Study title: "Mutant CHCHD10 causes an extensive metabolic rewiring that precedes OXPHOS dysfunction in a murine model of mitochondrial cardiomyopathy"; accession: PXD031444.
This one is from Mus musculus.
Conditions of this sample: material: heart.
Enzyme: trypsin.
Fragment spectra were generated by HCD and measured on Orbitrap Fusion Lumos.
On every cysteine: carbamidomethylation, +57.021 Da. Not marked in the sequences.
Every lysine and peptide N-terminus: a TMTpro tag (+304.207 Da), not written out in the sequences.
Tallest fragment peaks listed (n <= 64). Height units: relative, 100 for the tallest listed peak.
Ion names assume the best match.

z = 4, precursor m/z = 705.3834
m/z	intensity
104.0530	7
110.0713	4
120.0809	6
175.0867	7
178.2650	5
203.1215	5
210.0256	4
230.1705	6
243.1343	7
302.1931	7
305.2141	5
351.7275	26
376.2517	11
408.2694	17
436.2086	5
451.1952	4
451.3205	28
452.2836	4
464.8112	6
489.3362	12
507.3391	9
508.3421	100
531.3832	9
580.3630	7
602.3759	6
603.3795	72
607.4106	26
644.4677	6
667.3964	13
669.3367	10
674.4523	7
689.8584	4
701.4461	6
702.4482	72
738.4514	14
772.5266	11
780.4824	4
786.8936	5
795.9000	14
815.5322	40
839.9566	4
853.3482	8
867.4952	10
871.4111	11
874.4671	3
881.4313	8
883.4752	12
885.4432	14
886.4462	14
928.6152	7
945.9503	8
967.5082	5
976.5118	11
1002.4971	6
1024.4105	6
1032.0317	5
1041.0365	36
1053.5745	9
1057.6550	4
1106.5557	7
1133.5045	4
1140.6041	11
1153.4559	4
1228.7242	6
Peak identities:
y1 +K	451.32
y2 +G	508.34
y3 +V	607.41
y4 +M	738.45
y5 +E	867.50
y6 +W	1053.57
y7 +S	1140.60
y9++ +TH	689.86
y11++ +PD	795.90
y13++ +GN	881.43
y14++ +E	945.95
y15++ +L	1002.50
b1 +A	376.25
b2 +I	489.34
b3 +N	603.38
b4 +V	702.45
b5 +L	815.53
b6 +L	928.62
b7 +E	1057.66
b9 +GN	1228.72
b13++	839.96
b14++ +S	883.48
b15++ +W	976.51
b16++ +E	1041.04
b17++ +M	1106.56
y11-H2O++	786.89
b14-H2O++	874.47
b15-H2O++	967.51
b16-H2O++	1032.03
a4	674.45
LE internal	243.13
PDTH internal	451.20
immonium M	104.05
immonium H	110.07
intact tag	305.21
Proposed sequence: AINVLLEGNPDTHSWEMVGK
Assignment confidence: very strong
Competing matches: none close
Calculated monoisotopic mass: 2817.4980 Da; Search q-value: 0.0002; Neutral mass: 2817.504 Da; Order not shown by the fragments: G8-N9, P10-D11, T12-H13